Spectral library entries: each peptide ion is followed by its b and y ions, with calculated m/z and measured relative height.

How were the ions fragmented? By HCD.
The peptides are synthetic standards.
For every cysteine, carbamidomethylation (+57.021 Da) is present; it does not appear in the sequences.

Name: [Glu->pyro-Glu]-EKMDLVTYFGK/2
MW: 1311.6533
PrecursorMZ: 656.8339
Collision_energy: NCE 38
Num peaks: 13
147.113 46 y1
204.134 93 y2
240.134 96 b2
351.203 100 y3
371.175 39 b3
486.202 55 b4
514.266 49 y4
599.286 19 b5
615.314 60 y5
714.382 30 y6
827.466 12 y7
942.493 17 y8
1073.534 8 y9

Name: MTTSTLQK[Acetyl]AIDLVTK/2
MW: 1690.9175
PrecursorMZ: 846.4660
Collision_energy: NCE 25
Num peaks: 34
147.113 12 y1
233.095 19 b2
248.160 56 y2
334.143 8 b3
347.229 29 y3
421.175 6 b4
460.313 24 y4
522.223 10 b5
529.316 7 y9^2
575.340 59 y5
585.858 6 y10^2
635.307 13 b6
636.382 6 y11^2
679.898 10 y12^2
688.424 39 y6
730.422 39 y13^2
759.461 77 y7
763.365 14 b7
773.413 1 b14^2
780.946 10 y14^2
929.567 76 y8
933.471 16 b8
1004.508 13 b9
1057.625 100 y9
1117.592 13 b10
1170.709 62 y10
1232.619 11 b11
1271.757 35 y11
1345.703 9 b12
1358.789 33 y12
1444.772 8 b13
1459.837 18 y13
1545.819 2 b14
1560.884 3 y14

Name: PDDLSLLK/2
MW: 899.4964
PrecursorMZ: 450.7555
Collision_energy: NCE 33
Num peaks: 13
147.113 59 y1
213.087 22 b2
260.197 41 y2
328.114 73 b3
373.281 15 y3
441.198 20 b4
460.313 22 y4
528.230 26 b5
573.397 24 y5
641.314 8 b6
688.424 38 y6
754.398 1 b7
803.451 100 y7

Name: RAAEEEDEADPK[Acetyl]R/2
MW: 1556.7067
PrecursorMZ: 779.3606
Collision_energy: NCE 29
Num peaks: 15
175.119 6 y1
428.225 3 b4
442.277 100 y3
557.268 2 b5
628.341 3 y5
686.310 3 b6
757.384 9 y6
801.337 13 b7
872.411 1 y7
930.380 4 b8
1001.453 3 y8
1116.444 95 b10
1130.496 2 y9
1383.602 2 b12
1401.613 3 y12

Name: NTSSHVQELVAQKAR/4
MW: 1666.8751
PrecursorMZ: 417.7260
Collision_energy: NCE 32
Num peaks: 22
175.119 19 y1
216.098 7 b2
246.156 22 y2
251.658 4 y4^2
287.177 24 y5^2
336.711 26 y6^2
374.251 38 y3
393.253 12 y7^2
426.914 11 y11^3
455.925 15 y12^3
457.775 10 y8^2
484.935 9 y13^3
502.310 41 y4
521.804 7 y9^2
571.338 10 y10^2
573.347 100 y5
639.867 4 y11^2
672.415 40 y6
683.383 3 y12^2
785.499 10 y7
914.542 8 y8
1042.600 3 y9

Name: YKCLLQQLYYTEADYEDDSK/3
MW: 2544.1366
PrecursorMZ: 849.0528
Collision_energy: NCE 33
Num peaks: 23
147.113 15 y1
234.145 52 y2
292.166 23 b2
349.172 33 y3
403.715 8 b6^2
452.196 15 b3
464.199 54 y4
467.744 12 b7^2
524.286 10 b8^2
565.280 15 b4
593.241 44 y5
678.364 31 b5
756.305 75 y6
806.423 21 b6
871.332 65 y7
934.482 35 b7
942.369 100 y8
1047.566 35 b8
1071.411 62 y9
1172.459 79 y10
1210.629 21 b9
1335.522 54 y11
1498.586 19 y12

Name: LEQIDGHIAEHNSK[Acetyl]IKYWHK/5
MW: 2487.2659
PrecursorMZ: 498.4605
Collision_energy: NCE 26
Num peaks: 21
147.113 31 y1
243.134 64 b2
284.172 9 y2
371.193 8 b3
489.256 17 b9^2
553.777 79 b10^2
565.970 17 y13^3
566.319 31 y8^2
599.304 13 b5
611.657 15 y14^3
623.341 31 y9^2
630.664 41 y15^3
633.314 20 y4
669.006 100 y16^3
691.870 17 y10^2
706.701 51 y17^3
756.391 6 y11^2
761.409 17 y5
791.910 25 y12^2
792.401 16 y19^3
848.452 9 y13^2

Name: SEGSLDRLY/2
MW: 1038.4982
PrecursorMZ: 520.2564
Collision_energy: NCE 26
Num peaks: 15
182.081 8 y1
217.082 44 b2
274.103 6 b3
295.165 2 y2
361.135 4 b4
412.219 1 y7^2
429.719 1 b8^2
451.266 4 y3
476.740 2 y8^2
566.293 14 y4
679.377 15 y5
745.348 3 b7
766.409 11 y6
823.431 100 y7
858.432 8 b8

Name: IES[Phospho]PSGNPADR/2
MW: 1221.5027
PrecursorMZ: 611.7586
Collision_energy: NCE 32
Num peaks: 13
175.119 27 y1
243.134 29 b2
290.146 6 y2
361.183 4 y3
407.196 30 y8^2
410.132 23 b3
458.236 95 y4
572.279 15 y5
629.300 50 y6
716.332 32 y7
813.385 100 y8
980.383 11 y9
1109.426 2 y10

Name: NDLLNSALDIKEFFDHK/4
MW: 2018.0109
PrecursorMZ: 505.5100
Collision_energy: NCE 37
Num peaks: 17
147.113 36 y1
230.077 59 b2
284.172 100 y2
343.161 74 b3
399.199 19 y3
456.245 16 b4
475.740 20 y7^2
532.282 33 y8^2
546.267 18 y4
589.796 28 y9^2
646.338 16 y10^2
657.320 19 b6
681.856 15 y11^2
693.336 21 y5
822.378 44 y6
950.473 54 y7
1063.557 18 y8